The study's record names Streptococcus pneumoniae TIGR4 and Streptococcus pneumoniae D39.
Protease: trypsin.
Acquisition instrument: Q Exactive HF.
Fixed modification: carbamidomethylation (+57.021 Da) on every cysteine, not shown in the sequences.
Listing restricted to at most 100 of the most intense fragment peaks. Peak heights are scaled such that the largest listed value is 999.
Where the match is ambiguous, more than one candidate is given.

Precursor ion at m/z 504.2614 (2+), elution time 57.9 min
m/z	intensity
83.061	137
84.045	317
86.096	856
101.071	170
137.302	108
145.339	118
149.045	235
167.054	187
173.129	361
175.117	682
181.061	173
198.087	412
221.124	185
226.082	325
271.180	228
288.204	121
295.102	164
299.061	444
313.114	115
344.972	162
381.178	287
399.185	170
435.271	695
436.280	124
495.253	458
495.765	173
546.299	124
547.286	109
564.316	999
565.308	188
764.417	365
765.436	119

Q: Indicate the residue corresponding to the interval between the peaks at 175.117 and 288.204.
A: Between the peaks lies a gap of 113.087, matching leucine or isoleucine (L/I), for which the residue mass is 113.084.

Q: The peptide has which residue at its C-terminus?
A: Arginine, R.

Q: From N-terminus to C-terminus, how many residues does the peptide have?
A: 8 residues.

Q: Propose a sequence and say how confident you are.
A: QDSIEFIR [99%]

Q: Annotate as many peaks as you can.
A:
175.117  y1
288.204  y2
435.271  y3
564.316  y4
764.417  y6
271.180  y2-NH3
546.299  y4-H2O
547.286  y4-NH3
226.082  b2-H2O
313.114  b3-H2O
101.071  a1
495.253  precursor-H2O(2+)
84.045  imm. E-H2O
86.096  imm. L/I

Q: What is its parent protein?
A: Pullulanase, type I (pulA, A0A0H2ZLE5, Streptococcus pneumoniae), residues 661 to 668.